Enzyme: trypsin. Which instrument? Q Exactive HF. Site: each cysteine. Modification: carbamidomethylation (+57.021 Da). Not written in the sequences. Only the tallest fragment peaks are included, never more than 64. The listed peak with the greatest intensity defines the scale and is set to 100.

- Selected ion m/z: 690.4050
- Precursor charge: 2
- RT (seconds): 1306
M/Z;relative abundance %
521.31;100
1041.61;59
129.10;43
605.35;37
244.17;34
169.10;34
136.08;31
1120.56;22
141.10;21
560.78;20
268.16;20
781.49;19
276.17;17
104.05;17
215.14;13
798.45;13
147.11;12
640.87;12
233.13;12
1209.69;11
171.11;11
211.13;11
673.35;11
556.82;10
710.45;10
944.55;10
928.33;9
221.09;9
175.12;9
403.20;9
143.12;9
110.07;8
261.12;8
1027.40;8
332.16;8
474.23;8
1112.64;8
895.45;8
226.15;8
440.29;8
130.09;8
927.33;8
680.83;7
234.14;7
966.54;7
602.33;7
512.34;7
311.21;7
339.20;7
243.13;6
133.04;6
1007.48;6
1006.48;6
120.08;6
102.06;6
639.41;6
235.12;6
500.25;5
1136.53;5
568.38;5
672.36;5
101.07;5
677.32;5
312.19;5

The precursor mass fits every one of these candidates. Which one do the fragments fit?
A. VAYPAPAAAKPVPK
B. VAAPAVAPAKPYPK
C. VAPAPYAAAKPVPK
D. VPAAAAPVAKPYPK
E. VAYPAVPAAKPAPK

C; VAPAPYAAAKPVPK. Matched b and y ions: 11 for A, 9 for B, 18 for C, 9 for D and 6 for E.

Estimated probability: 0.99
Labelled peaks:
| m/z | ion |
|---|---|
| 129.10 | y1-H2O |
| 130.09 | y1-NH3 |
| 136.08 | Imm-Y |
| 141.10 | int. AP-CO |
| 143.12 | a2 |
| 147.11 | y1 |
| 169.10 | int. AP |
| 171.11 | b2 |
| 226.15 | y2-H2O |
| 233.13 | int. PY-CO |
| 244.17 | y2 |
| 261.12 | int. PY |
| 268.16 | b3 |
| 311.21 | a4 |
| 332.16 | int. APY |
| 339.20 | b4 |
| 403.20 | int. APYA |
| 440.29 | y4 |
| 474.23 | int. PYAAA |
| 500.25 | int. PAPYA |
| 521.31 | y10^2 |
| 556.82 | y11^2 |
| 568.38 | y5 |
| 602.33 | int. PYAAAK |
| 605.35 | y12^2 |
| 639.41 | y6 |
| 640.87 | y13^2 |
| 710.45 | y7 |
| 781.49 | y8 |
| 944.55 | y9 |
| 1041.61 | y10 |
| 1112.64 | y11 |
| 1209.69 | y12 |